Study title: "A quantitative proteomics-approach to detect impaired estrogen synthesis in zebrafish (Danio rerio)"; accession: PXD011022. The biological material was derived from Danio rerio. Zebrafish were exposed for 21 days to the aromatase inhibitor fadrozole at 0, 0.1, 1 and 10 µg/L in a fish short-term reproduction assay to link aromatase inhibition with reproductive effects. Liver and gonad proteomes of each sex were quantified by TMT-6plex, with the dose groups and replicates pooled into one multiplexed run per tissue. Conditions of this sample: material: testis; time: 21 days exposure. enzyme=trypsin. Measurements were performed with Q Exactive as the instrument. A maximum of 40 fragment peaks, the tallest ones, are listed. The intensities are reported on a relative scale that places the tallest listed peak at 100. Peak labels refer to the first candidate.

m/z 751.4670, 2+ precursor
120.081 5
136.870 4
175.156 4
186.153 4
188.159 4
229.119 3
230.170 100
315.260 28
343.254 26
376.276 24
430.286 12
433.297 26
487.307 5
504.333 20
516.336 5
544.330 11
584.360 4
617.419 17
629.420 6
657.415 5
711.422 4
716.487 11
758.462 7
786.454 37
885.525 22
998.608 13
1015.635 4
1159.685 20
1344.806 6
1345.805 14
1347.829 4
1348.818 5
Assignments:
376.28	y1
433.30	y2
504.33	y3
617.42	y4
716.49	y5
1015.64	y8
1159.69	y10
343.25	b1
430.29	b2
487.31	b3
544.33	b4
657.42	b5
786.45	b6
885.53	b7
998.61	b8
315.26	a1
516.34	a4
629.42	a5
758.46	a6
229.12	internal EV
230.17	whole tag
Likeliest peptide: (tmt)-ISGGLEVLAGK(tmt), probability 99%
Formula: C62[13C]8H122N14[15N]2O19; Mass error: -5.8 ppm; Intensity explained: 88%; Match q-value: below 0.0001; Protein match: Acidic leucine-rich nuclear phosphoprotein 32 family member A (anp32a, Q7ZUP0); Species: Danio rerio; Observed mass: 1500.919 Da; Residues the ladder does not order: none